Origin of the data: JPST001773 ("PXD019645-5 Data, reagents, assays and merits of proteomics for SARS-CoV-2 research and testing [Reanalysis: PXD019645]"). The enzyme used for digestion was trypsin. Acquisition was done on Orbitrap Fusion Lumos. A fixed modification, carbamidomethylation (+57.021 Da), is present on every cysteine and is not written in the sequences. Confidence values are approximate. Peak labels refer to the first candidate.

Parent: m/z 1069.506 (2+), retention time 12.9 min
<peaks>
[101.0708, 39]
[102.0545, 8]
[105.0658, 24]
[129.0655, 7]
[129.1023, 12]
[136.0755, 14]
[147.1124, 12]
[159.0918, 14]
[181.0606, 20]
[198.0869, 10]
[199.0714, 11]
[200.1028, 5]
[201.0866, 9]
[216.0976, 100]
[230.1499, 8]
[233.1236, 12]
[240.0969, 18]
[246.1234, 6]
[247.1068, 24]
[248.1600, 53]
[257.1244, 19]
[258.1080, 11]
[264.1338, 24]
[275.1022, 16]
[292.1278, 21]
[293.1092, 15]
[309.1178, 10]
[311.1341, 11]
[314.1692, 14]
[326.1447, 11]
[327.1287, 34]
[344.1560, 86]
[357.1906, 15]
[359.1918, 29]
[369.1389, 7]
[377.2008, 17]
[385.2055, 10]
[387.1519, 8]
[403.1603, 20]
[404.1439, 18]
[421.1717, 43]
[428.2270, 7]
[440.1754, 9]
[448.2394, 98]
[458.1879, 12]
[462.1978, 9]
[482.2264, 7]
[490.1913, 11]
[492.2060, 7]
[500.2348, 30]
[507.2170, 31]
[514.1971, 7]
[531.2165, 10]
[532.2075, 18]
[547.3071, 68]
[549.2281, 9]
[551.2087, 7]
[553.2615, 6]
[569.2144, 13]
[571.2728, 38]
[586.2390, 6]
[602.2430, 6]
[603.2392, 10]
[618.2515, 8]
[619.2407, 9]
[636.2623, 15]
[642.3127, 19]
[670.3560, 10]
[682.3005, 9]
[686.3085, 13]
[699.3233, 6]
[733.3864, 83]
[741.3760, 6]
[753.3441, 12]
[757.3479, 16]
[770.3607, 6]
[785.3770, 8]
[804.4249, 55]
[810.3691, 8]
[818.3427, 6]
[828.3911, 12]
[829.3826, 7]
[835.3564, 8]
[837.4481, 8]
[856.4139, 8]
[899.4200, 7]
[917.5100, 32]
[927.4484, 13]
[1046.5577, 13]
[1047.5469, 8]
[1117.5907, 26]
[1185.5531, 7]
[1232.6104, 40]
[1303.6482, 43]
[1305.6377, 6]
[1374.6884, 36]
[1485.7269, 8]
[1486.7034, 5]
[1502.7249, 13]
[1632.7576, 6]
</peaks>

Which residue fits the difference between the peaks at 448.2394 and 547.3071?
It works out to 99.0677, which fits valine (V) (residue mass 99.0684).

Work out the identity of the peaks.
y(1)+ +K: 147.1124
y(2)+ +T: 248.1600
y(3)+ +E: 377.2008
y(4)+ +A: 448.2394
y(5)+ +V: 547.3071
y(6)+ +W: 733.3864
y(7)+ +A: 804.4249
y(8)+ +L: 917.5100
y(9)+ +E: 1046.5577
y(10)+ +A: 1117.5907
y(11)+ +D: 1232.6104
y(12)+ +A: 1303.6482
y(13)+ +A: 1374.6884
b(2)+ +SQ: 216.0976
b(3)+ +Q: 344.1560
b(4)+ +Y: 507.2170
b(5)+ +E: 636.2623
b(7)+ +QA: 835.3564
y(1)-H2O+: 129.1023
y(2)-H2O+: 230.1499
y(3)-H2O+: 359.1918
y(14)-NH3+: 1485.7269
b(2)-H2O+: 198.0869
b(2)-NH3+: 199.0714
b(3)-H2O+: 326.1447
b(3)-NH3+: 327.1287
b(4)-NH3+: 490.1913
b(5)-H2O+: 618.2515
b(5)-NH3+: 619.2407
int. QA: 200.1028
int. AE: 201.0866
int. EQ-H2O: 240.0969
int. QQ: 257.1244
int. EQ: 258.1080
int. QY-CO: 264.1338
int. QY: 292.1278
int. AEL: 314.1692
int. AWV: 357.1906
int. AELA: 385.2055
int. ADAE: 387.1519
int. QYE-H2O: 403.1603
int. QYE: 421.1717
int. AWVA: 428.2270
int. YEQA: 492.2060
int. QQYE: 549.2281
immonium Q: 101.0708
immonium E: 102.0545
immonium Y: 136.0755
immonium W: 159.0918

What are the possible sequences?
SQQYEQAADAELAWVAETK [99%]